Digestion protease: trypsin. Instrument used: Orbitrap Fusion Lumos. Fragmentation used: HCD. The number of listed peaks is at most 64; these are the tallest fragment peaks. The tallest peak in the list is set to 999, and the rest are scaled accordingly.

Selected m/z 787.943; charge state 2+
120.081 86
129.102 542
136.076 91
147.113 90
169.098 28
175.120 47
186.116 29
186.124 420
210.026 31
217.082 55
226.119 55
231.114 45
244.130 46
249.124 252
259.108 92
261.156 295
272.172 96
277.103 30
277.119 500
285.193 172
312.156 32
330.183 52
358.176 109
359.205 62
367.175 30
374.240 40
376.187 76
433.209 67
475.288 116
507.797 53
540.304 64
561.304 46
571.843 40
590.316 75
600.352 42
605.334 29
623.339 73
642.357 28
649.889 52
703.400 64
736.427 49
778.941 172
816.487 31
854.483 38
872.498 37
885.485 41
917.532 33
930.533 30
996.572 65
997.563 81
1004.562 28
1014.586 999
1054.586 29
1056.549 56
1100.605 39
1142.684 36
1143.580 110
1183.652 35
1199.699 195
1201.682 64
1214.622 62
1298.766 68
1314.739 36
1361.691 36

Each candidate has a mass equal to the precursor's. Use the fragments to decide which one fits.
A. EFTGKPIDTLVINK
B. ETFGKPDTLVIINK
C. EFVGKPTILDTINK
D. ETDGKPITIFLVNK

Candidate C: EFVGKPTILDTINK. b and y ion matches: 7 for A, 4 for B, 23 for C and 3 for D.

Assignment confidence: 0.99
Peak labels: 120.08: imm. F; 129.10: y1-H2O; 147.11: y1; 186.12: internal GK; 217.08: internal DT; 244.13: y2-NH3; 249.12: a2; 259.11: b2-H2O; 261.16: y2; 277.12: b2; 285.19: internal VGK; 358.18: b3-H2O; 374.24: y3; 376.19: b3; 433.21: b4; 475.29: y4; 507.80: y9 2+; 540.30: internal PTILD; 561.30: b5; 571.84: y10 2+; 590.32: y5; 600.35: y11 2+; 649.89: y12 2+; 703.40: y6; 778.94: prec-H2O 2+; 816.49: y7; 854.48: b8-H2O; 872.50: b8; 917.53: y8; 996.57: y9-H2O; 997.56: y9-NH3; 1014.59: y9; 1100.61: b10; 1142.68: y10; 1199.70: y11; 1298.77: y12; 1314.74: b12